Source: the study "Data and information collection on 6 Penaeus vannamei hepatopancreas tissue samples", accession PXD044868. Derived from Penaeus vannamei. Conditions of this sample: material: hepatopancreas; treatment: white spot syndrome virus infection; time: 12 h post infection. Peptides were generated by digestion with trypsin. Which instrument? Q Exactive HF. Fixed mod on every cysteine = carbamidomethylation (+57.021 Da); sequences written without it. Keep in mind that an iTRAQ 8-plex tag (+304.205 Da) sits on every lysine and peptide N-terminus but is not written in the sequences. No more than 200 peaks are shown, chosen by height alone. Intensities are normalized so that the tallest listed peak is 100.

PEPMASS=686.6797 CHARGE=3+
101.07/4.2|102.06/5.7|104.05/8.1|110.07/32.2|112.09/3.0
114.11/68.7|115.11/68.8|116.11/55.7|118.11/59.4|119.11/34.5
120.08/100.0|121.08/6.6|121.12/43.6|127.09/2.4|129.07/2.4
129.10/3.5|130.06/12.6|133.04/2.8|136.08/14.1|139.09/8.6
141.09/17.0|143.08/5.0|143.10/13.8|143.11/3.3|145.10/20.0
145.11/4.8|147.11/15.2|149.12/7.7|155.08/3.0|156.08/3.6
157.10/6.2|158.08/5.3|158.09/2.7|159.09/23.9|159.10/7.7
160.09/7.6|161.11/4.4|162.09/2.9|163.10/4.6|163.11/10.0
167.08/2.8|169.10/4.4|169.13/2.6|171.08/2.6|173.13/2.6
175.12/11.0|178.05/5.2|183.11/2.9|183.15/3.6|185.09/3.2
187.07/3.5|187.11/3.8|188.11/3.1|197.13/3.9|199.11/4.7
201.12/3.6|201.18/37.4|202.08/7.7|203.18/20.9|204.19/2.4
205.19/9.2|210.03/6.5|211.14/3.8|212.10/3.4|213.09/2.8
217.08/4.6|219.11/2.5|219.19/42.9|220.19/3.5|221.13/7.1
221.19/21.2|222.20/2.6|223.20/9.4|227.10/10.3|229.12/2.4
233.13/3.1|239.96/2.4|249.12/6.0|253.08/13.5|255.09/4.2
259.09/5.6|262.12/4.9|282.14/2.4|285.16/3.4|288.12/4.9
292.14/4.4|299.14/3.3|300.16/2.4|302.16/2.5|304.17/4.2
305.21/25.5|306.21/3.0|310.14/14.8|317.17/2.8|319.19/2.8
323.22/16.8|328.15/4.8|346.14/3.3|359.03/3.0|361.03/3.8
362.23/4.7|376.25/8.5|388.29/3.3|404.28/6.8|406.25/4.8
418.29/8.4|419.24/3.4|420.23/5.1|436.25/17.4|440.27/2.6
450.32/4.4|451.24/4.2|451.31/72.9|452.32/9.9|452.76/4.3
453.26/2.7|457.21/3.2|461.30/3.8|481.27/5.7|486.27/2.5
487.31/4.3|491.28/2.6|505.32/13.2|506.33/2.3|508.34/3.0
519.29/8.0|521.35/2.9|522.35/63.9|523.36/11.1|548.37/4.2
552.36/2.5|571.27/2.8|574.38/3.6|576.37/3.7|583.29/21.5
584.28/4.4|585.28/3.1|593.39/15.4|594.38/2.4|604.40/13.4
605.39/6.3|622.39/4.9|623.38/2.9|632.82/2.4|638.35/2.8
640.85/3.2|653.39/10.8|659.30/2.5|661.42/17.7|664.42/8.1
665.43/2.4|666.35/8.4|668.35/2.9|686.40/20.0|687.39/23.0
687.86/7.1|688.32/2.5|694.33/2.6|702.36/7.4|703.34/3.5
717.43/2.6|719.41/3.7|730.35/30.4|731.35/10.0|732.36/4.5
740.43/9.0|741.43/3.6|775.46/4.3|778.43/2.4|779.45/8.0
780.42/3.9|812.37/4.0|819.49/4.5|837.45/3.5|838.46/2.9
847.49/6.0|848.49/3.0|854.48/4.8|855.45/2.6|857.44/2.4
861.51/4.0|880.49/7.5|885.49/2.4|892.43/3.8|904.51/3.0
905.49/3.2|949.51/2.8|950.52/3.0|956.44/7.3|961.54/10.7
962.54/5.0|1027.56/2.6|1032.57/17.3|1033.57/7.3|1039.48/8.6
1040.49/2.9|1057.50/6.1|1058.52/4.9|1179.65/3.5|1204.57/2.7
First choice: MM[+15.9949]FPETFNSMAK
Confidence in the match: 95%
Close rivals: none close
Mass error: -3.5 ppm; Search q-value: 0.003; From protein: Peptidase M28 domain-containing protein (C7M84_012066, A0A423SZU1); Residues: 223-234; Neutral mass: 2057.017 Da
Annotated peaks: y1 at 451.31, tag reporter at 115.11, tag reporter at 114.11, y2 at 522.35, tag reporter at 118.11, tag reporter at 116.11, tag reporter at 121.12, tag reporter at 119.11, b3 at 730.35, b2 at 583.29, b1 at 436.25, PET-H2O internal at 310.14, y2-NH3 at 505.32, y2 13C at 523.36, y3 at 653.39, b3 13C at 731.35, y1 13C at 452.32, y4 at 740.43, b6-H2O at 1039.48, imm M at 104.05, b2-CH4SO at 519.29, a3 at 702.36, b5 at 956.44, b6 at 1057.50, imm E at 102.06, y5 at 854.48, PET internal at 328.15, b3 13C2 at 732.36, y4 13C at 741.43, y5-NH3 at 837.45, b6-H2O 13C at 1040.49, y5-NH3 13C at 838.46, b7 at 1204.57, y2-NH3 13C at 506.33